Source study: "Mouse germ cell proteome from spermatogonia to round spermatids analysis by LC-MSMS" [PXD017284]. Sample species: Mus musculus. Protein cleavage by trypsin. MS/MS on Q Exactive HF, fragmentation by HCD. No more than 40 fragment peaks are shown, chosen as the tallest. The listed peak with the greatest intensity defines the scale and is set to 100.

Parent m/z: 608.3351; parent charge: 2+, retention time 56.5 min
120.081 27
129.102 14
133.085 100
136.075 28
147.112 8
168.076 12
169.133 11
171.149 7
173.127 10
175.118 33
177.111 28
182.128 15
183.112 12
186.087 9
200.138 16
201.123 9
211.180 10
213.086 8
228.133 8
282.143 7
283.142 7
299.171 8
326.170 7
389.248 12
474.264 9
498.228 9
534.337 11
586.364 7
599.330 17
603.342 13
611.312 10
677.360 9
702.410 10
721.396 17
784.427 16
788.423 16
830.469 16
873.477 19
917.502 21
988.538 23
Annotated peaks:
175.118 y1 +R
389.248 y3 +LT
603.342 y5 +VD
702.410 y6 +V
830.469 y8 +GA
917.502 y9 +S
186.087 b2 +QG
299.171 b3 +L
168.076 b2-H2O
282.143 b3-NH3
599.330 parent-H2O^2+
228.133 int GAV
Best match: QGLSGAVVDLTR
Conf.: 0.99
Alternative assignments: none found
Theoretical neutral mass: 1214.6619 Da
Intensity explained: 26%
Bond coverage: 7 of 11
Residues whose order the peaks leave open: Q1-G2, G5-A6, V8-D9, L10-T11